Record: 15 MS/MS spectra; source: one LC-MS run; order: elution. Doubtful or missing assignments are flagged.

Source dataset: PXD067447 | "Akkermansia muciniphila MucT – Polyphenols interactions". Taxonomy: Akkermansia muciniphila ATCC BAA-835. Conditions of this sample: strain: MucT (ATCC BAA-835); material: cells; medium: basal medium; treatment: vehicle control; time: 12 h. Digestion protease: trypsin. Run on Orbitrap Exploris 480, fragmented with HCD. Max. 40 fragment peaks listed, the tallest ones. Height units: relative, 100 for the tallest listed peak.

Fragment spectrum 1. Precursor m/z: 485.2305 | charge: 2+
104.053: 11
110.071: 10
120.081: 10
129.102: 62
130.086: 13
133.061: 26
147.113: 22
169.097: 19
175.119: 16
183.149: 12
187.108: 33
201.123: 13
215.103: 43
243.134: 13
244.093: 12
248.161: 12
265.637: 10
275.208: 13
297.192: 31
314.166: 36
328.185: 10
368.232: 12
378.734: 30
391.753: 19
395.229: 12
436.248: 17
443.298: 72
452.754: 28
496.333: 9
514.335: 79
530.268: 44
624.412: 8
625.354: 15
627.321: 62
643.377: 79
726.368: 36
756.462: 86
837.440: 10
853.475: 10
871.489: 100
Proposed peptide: DQTTEFTK
Estimated probability: 90%
Modifications: none | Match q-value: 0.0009 | Order taken from the database: D1-Q2, T3-E5
Peak labels: 129.102 = y1-18; 726.368 = y6; 147.113 = y1; 130.086 = y1-17; 395.229 = y3; 244.093 = b2; 248.161 = y2; 120.081 = imm F

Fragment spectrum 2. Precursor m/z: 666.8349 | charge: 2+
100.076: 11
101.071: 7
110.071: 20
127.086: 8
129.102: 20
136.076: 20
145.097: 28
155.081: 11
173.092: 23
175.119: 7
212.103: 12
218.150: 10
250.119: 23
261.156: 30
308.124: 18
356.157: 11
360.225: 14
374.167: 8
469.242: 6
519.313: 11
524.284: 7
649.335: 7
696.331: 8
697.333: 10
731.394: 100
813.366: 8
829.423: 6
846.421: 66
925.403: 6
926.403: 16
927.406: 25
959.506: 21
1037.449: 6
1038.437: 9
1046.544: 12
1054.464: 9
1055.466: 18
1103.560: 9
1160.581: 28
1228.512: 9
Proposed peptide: ATGGSIDPDTTVAK
Estimated probability: 99%
Modifications: none | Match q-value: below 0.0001 | Order taken from the database: A1-T2, P8-D9, T10-V12, A13-K14
Peak labels: 731.394 = y7; 846.421 = y8; 1160.581 = y12; 145.097 = a2; 173.092 = b2; 959.506 = y9; 129.102 = y1-18; 1046.544 = y10; 212.103 = b3-18; 155.081 = b2-18; 356.157 = b5-18; 519.313 = y5; 218.150 = y2; 1103.560 = y11; 374.167 = b5; 469.242 = b6-18

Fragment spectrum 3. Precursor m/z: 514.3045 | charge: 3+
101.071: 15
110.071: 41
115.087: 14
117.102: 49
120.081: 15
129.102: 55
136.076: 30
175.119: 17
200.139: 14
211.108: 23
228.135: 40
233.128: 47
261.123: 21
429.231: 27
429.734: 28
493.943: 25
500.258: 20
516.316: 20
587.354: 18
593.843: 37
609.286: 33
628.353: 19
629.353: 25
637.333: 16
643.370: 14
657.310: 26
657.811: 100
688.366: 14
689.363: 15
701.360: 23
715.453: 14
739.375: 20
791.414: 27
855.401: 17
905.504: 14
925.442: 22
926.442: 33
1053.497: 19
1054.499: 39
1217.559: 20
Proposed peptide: KQVPAILYKNNPR
Estimated probability: 90%
Modifications: none | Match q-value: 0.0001 | Order taken from the database: K1-L7, N10-P12
Peak labels: 136.076 = imm Y; 791.414 = y6; 500.258 = y4; 628.353 = y5; 175.119 = y1; 120.081 = b2-18(2+); 101.071 = imm Q

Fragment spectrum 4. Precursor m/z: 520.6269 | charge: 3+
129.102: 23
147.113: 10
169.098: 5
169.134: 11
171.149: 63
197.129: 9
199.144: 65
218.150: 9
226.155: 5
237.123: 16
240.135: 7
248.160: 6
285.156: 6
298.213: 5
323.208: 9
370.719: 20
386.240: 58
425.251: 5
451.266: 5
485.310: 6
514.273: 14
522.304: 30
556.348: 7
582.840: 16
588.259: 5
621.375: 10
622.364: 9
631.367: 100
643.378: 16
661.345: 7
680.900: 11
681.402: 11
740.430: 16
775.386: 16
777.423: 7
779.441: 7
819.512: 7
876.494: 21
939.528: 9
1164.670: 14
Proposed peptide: SGDKEAKAEVALITK
Estimated probability: 60%
Peak labels: 129.102 = y1-18; 147.113 = y1; 248.160 = y2; 588.259 = b6
Likely co-fragmented peptide: VVVPPKGAAPSAVPAAK/3 at m/z 520.32, with 199.144 = b2; 218.150 = y2; 298.213 = b3; 386.240 = y4; 485.310 = y5; 556.348 = y6; 643.378 = y7; 740.430 = y8; 819.512 = b9; 939.528 = y11; 1164.670 = y13

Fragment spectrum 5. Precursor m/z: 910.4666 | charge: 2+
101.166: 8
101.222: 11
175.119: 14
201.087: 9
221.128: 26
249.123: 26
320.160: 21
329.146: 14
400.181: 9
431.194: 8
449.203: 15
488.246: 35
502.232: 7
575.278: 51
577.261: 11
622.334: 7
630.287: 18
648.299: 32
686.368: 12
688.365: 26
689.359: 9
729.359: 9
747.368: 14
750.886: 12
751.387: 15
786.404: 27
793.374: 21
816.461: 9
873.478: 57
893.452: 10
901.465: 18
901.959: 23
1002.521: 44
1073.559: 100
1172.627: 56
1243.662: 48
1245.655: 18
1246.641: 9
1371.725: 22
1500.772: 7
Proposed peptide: TFAEQAVAEGKISPSER
Estimated probability: 99%
Modifications: none | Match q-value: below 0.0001 | Order taken from the database: T1-F2, P14-E16
Peak labels: 1073.559 = y10; 873.478 = y8; 1172.627 = y11; 575.278 = y5; 1243.662 = y12; 1002.521 = y9; 488.246 = y4; 648.299 = b6; 786.404 = y15(2+); 688.365 = y6; 249.123 = b2; 221.128 = a2; 901.959 = parent-18(2+) isotope; 1371.725 = y13; 320.160 = b3; 1245.655 = b12; 901.465 = parent-18(2+); 630.287 = b6-18; 751.387 = y14(2+) isotope; 449.203 = b4; 329.146 = internal AEQ; 175.119 = y1; 747.368 = b7; 750.886 = y14(2+); 686.368 = y13(2+); 577.261 = b5; 816.461 = y7; 729.359 = b7-18; 201.087 = internal AE; 400.181 = internal AEQA; 431.194 = b4-18; 622.334 = y12(2+); 1500.772 = y14

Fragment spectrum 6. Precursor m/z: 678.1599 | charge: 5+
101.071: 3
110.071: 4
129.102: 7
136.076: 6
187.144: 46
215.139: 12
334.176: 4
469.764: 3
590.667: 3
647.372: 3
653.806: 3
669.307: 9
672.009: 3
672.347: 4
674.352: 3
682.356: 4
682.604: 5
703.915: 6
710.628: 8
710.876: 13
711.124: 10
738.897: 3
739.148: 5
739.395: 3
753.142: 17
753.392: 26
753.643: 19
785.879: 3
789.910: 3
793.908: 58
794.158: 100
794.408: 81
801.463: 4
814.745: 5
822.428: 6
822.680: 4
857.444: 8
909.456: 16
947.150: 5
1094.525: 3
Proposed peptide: TLYGIIGVKCWVNKRDEVVSQQNSRPSGPR
Estimated probability: 60%
Peak labels: 187.144 = a2; 909.456 = y24(3+); 215.139 = b2; 857.444 = y22(3+); 136.076 = imm Y; 814.745 = y21(3+); 947.150 = y25(3+); 101.071 = imm Q; 739.395 = y7-17

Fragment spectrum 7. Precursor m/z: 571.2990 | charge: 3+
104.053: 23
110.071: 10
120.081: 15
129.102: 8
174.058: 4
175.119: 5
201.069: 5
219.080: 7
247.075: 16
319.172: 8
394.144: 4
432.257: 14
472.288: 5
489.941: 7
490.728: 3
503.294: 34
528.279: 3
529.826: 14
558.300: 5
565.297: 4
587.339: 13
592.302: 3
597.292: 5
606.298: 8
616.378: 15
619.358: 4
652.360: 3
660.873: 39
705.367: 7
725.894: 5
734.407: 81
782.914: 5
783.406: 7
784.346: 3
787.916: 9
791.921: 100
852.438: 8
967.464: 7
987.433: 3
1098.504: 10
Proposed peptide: HSFRHEWLFPLSR
Estimated probability: 90%
Modifications: none | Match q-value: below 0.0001 | Order taken from the database: S2-W7, P10-S12
Peak labels: 120.081 = imm F; 110.071 = imm H; 787.916 = y12(2+); 472.288 = y4; 175.119 = y1; 565.297 = parent-18(3+); 619.358 = y5; 490.728 = b7(2+)
Likely co-fragmented peptide: MDFFDRTGKIAIGSR/3 at m/z 571.96, with 247.075 = b2; 319.172 = y3; 394.144 = b3; 432.257 = y4; 503.294 = y5; 616.378 = y6; 1098.504 = b9

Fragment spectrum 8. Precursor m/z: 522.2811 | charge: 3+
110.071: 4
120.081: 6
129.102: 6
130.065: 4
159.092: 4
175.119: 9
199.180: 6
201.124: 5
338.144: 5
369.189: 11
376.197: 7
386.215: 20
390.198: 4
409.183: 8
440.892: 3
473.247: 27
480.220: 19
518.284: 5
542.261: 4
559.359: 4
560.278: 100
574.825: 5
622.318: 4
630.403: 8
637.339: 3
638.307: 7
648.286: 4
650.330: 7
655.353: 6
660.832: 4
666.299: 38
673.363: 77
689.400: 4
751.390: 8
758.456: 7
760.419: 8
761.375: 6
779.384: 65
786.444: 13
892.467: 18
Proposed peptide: EAHAAWLILSSPNR
Estimated probability: 99%
Modifications: none | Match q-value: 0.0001 | Order taken from the database: E1-H3, P12-N13
Peak labels: 560.278 = y5; 673.363 = y6; 779.384 = b7; 666.299 = b6; 473.247 = y4; 386.215 = y3; 480.220 = b5; 892.467 = b8; 786.444 = y7; 369.189 = y3-17; 175.119 = y1; 409.183 = b4; 751.390 = a7; 638.307 = a6; 761.375 = b7-18; 655.353 = y6-18; 338.144 = b3; 201.124 = internal LS; 110.071 = imm H; 159.092 = imm W; 648.286 = b6-18; 390.198 = b7(2+)

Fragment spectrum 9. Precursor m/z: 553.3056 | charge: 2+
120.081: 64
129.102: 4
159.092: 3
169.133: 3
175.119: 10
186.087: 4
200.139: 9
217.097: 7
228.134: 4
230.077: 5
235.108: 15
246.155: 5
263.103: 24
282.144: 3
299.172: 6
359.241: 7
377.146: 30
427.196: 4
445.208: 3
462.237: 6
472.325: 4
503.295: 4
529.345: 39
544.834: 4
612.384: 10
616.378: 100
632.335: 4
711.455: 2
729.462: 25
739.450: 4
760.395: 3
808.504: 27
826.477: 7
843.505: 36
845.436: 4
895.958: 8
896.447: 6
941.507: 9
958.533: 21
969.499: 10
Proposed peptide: FDNLSGLLAR
Estimated probability: 99%
Modifications: none | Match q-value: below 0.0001 | Order taken from the database: none
Peak labels: 616.378 = y6; 120.081 = imm F; 529.345 = y5; 843.505 = y8; 377.146 = b3; 729.462 = y7; 263.103 = b2; 958.533 = y9; 235.108 = a2; 175.119 = y1; 941.507 = y9-17; 200.139 = internal NL-28; 826.477 = y8-17; 359.241 = y3; 246.155 = y2; 230.077 = internal DN; 472.325 = y4; 228.134 = internal NL; 711.455 = y7-18

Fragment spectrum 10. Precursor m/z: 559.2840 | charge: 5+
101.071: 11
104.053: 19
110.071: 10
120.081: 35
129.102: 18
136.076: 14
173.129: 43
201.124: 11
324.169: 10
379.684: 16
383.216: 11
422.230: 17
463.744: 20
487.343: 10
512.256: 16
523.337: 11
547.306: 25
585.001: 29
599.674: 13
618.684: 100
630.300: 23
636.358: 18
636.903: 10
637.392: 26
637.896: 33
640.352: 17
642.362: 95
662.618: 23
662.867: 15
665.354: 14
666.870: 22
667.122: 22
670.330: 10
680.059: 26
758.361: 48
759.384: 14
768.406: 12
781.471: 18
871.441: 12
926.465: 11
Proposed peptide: TVNDSLARFDASVEHFKQTALDAEK
Estimated probability: 60%
Peak labels: 173.129 = a2; 120.081 = imm F; 630.300 = b6; 129.102 = y1-18; 759.384 = y20(3+); 101.071 = imm Q; 201.124 = b2; 110.071 = imm H

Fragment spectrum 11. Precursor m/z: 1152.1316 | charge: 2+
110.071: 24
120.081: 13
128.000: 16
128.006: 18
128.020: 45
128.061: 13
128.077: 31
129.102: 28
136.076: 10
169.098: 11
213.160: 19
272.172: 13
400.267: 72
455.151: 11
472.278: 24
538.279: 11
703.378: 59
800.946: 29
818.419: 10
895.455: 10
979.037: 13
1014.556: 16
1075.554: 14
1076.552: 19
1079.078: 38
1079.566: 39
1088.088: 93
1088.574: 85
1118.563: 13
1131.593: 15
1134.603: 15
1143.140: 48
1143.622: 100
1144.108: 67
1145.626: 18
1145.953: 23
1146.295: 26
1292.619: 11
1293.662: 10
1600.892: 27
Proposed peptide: RLAERFESLLAKADAWVAEK
Estimated probability: 90%
Modifications: none | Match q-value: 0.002 | Order taken from the database: R1-L10, A11-D14, A15-V17
Peak labels: 1143.622 = parent-17(2+); 1088.574 = y10; 703.378 = y6; 1079.078 = b19(2+); 800.946 = b14(2+); 129.102 = y1-18; 1600.892 = b14; 1014.556 = b18(2+); 979.037 = b17(2+); 120.081 = imm F

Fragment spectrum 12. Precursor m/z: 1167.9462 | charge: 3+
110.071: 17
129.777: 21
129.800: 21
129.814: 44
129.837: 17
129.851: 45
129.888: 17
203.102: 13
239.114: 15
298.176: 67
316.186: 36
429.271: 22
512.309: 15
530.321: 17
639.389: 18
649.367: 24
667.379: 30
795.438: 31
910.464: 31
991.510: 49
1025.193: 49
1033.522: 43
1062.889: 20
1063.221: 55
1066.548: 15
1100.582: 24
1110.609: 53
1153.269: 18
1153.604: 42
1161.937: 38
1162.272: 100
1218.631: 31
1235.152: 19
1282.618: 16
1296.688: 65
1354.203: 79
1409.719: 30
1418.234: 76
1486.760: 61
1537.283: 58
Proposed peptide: TTLITHQDGVTDAFLTTGRVLVEPGWQAVYGR
Estimated probability: 90%
Modifications: none | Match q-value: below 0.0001 | Order taken from the database: G9-V10, T11-D12, A13-E23, P24-R32
Peak labels: 1162.272 = parent-17(3+); 1354.203 = y25(2+); 1418.234 = y26(2+); 298.176 = b3-18; 1296.688 = y24(2+); 1486.760 = y27(2+); 1537.283 = y28(2+); 1063.221 = y29(3+) isotope; 1110.609 = y20(2+); 1033.522 = y9; 1161.937 = parent-18(3+); 316.186 = b3; 795.438 = b7; 910.464 = b8; 1218.631 = y22(2+); 1409.719 = y26-17(2+); 667.379 = b6; 1100.582 = y30(3+); 649.367 = b6-18; 429.271 = b4; 1062.889 = y29(3+); 1235.152 = b23(2+); 110.071 = imm H; 530.321 = b5; 1282.618 = b12; 239.114 = internal TH; 1066.548 = b10; 512.309 = b5-18; 203.102 = b2

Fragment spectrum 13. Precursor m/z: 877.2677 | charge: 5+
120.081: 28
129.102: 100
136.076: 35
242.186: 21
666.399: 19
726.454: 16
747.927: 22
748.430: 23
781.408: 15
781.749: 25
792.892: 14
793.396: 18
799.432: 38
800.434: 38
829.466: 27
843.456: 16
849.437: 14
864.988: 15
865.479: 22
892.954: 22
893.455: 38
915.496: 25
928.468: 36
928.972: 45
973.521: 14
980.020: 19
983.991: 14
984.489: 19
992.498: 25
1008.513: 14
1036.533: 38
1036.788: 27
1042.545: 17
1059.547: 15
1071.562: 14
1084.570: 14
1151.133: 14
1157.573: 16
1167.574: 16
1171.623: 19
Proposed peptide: IKYYLFGHGKPGAPVKEALTEVQASLDSLWAAVEKDAHSR
Estimated probability: 60%
Peak labels: 928.972 = y17(2+) isotope; 893.455 = y16(2+) isotope; 800.434 = b22(3+); 928.468 = y17(2+); 136.076 = imm Y; 120.081 = imm F; 992.498 = y18(2+); 892.954 = y16(2+); 242.186 = b2; 984.489 = y18-17(2+) isotope; 793.396 = y14(2+) isotope; 792.892 = y14(2+); 983.991 = y18-17(2+); 849.437 = y15(2+)

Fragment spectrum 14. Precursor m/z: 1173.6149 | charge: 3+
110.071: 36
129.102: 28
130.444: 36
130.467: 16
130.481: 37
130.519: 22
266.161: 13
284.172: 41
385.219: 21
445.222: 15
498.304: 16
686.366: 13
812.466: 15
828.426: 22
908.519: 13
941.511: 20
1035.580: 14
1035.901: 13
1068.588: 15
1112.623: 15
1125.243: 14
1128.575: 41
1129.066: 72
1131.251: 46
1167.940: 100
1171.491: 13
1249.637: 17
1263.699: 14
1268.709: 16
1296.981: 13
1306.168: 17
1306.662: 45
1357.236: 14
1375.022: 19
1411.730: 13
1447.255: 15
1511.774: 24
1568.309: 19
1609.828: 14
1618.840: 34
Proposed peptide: ALSAVVRDFFGRSQLSQFMDQINPLAELTHK
Estimated probability: 60%
Peak labels: 1167.940 = parent-17(3+); 1306.662 = b23(2+) isotope; 284.172 = y2; 1128.575 = b20(2+); 110.071 = imm H; 129.102 = y1-18; 385.219 = y3; 941.511 = b9-18; 1306.168 = b23(2+); 498.304 = y4; 812.466 = b8; 1263.699 = y11; 1609.828 = b29-17(2+); 266.161 = y2-18; 908.519 = y8

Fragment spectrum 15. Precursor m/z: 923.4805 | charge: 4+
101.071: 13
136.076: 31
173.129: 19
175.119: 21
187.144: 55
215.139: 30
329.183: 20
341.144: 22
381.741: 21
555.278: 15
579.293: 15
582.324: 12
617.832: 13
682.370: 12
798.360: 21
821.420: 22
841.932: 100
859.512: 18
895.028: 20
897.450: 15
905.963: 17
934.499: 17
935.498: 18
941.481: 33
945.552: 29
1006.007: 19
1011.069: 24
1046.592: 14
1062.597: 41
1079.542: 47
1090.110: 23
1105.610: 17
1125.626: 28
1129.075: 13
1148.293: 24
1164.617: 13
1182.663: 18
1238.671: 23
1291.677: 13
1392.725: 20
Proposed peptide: SIPDLVHNFVLQAVFEAQPAPAEEMERLLEAAR
Estimated probability: 90%
Modifications: none | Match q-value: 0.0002 | Order taken from the database: S1-Q12, P19-A32
Peak labels: 841.932 = y15(2+); 1079.542 = y19(2+); 941.481 = y17(2+); 175.119 = y1; 173.129 = a2; 1006.007 = y18(2+); 905.963 = y16(2+); 897.450 = y16-17(2+); 101.071 = imm Q; 1164.617 = b22-17(2+); 1129.075 = y20(2+); 682.370 = b12(2+)